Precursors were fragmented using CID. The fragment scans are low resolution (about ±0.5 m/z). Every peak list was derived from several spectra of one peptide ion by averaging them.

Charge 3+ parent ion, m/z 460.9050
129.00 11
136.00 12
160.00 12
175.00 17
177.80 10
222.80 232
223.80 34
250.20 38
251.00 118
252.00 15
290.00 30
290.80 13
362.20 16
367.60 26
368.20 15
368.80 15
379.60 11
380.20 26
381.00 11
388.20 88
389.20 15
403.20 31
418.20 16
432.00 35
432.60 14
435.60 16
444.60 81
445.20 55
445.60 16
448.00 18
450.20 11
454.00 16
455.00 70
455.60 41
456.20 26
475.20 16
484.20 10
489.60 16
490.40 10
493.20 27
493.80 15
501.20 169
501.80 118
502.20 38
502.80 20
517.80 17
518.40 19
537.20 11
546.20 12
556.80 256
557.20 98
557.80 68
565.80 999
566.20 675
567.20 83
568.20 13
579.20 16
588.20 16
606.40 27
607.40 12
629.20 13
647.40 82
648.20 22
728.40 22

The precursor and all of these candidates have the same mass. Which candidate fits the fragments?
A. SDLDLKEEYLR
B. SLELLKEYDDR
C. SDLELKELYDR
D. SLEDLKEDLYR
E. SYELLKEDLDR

Selected: E, SYELLKEDLDR. How many b and y ions does each candidate match? 3 for A, 6 for B, 7 for C, 5 for D and 17 for E.

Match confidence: high, 99%
Labelled peaks: 565.80 is y9²⁺, 556.80 is y9-H2O²⁺, 501.20 is y8²⁺ or y4-NH3, 251.00 is b2, 388.20 is y6²⁺, 647.40 is y5 or y10²⁺, 444.60 is y7²⁺, 455.00 is p-H2O³⁺, 403.20 is y3, 290.00 is y2, 493.20 is b4, 606.40 is b5, 367.60 is b6²⁺, 380.20 is b3, 607.40 is b5 isotope